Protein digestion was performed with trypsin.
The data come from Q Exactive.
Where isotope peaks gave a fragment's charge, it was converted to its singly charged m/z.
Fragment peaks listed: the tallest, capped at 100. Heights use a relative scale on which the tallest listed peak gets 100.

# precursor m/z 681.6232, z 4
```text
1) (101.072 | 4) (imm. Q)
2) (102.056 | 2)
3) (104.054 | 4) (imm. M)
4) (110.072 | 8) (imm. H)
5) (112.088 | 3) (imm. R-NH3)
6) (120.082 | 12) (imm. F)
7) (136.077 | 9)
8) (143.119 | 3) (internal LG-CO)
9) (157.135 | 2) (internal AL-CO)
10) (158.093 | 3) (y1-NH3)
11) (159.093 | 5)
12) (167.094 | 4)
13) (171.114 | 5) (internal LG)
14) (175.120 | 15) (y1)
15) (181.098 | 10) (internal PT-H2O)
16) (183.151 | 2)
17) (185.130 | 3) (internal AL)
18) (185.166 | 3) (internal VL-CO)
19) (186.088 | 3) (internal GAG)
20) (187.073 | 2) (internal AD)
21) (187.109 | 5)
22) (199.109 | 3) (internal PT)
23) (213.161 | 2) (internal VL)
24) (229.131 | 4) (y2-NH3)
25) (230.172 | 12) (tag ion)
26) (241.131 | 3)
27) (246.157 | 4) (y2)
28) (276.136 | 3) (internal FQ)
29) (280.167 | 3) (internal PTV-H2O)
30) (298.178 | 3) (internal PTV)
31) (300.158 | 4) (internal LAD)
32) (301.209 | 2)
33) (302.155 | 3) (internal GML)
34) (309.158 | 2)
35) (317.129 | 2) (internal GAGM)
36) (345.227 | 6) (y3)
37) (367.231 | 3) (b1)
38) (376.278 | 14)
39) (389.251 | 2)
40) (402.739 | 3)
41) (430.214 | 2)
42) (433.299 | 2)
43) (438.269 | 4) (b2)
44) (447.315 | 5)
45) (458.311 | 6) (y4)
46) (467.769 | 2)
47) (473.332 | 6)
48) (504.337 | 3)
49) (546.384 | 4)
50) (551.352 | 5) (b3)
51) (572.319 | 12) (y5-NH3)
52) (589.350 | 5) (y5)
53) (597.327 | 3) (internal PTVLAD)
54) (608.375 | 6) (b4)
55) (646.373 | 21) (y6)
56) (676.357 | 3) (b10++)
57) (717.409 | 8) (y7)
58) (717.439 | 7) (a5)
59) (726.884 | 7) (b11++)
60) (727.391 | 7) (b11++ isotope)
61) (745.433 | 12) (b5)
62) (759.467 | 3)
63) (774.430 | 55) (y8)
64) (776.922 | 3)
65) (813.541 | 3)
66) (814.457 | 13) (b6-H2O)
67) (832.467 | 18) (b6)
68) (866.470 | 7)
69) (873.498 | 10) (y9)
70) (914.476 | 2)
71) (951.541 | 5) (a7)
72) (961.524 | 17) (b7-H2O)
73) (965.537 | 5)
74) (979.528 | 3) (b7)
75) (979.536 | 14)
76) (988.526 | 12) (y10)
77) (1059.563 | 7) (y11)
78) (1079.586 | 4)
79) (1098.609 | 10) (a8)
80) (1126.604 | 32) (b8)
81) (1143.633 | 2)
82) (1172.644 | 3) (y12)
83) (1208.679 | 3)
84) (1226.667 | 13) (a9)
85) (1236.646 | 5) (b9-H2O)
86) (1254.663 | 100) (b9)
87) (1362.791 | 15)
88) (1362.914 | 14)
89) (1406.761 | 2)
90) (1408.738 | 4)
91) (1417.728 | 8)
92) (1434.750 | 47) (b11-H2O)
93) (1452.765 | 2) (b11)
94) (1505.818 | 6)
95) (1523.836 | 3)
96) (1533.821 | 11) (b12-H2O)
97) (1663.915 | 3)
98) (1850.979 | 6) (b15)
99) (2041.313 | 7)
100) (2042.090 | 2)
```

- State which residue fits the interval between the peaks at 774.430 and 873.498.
  Delta = 99.068; match: valine (V) (residue mass 99.068).

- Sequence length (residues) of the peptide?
  24 residues long.

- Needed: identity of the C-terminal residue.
  Arginine (R)

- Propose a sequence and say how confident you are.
  (tmt)-HALGHSFFQPTVLADVGAGMLVAR [near certain, 99%]

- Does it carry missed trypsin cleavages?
  No, none.